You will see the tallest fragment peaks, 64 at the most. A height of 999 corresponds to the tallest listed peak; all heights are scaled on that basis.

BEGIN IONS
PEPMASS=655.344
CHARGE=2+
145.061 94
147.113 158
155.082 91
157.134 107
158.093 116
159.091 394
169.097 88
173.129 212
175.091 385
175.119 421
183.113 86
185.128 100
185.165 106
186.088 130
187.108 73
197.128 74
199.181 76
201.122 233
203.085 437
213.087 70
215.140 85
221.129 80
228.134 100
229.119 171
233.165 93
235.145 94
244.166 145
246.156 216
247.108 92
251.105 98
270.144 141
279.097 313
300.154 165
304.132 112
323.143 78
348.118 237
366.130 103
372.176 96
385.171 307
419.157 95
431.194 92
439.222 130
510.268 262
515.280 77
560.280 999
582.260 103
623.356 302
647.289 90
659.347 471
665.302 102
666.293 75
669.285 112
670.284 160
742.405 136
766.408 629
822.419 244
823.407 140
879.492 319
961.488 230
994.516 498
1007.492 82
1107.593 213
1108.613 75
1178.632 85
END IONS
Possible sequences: {"MALDIE[Methyl]IATYR": "90%"}
Elemental formula: C58H96N14O18S
Explained intensity: 35%
Backbone bonds with an ion: 9 of 10
Observed mass: 1308.673 Da
Peak labels: 158.09 is y1-NH3+, 175.09 is a2+, 175.12 is y1+, 203.09 is b2+, 300.15 is int ALD, 372.18 is int DIE[Methyl], 431.19 is b4+, 439.22 is y3+, 510.27 is y4+, 623.36 is y5+, 766.41 is y6+, 879.49 is y7+, 994.52 is y8+, 1107.59 is y9+, 1178.63 is y10+

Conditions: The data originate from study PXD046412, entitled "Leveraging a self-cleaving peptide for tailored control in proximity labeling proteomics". Sample organism: Homo sapiens. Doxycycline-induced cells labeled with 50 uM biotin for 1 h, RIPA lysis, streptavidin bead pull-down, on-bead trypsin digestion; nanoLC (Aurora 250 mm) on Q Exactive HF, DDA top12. Sample details: material: cells; extract: streptavidin pull-down of biotinylated proteins. Protein cleavage by trypsin. Instrument = Q Exactive HF. Multiply charged fragments may be listed at their singly charged m/z, since the data were charge-deconvoluted.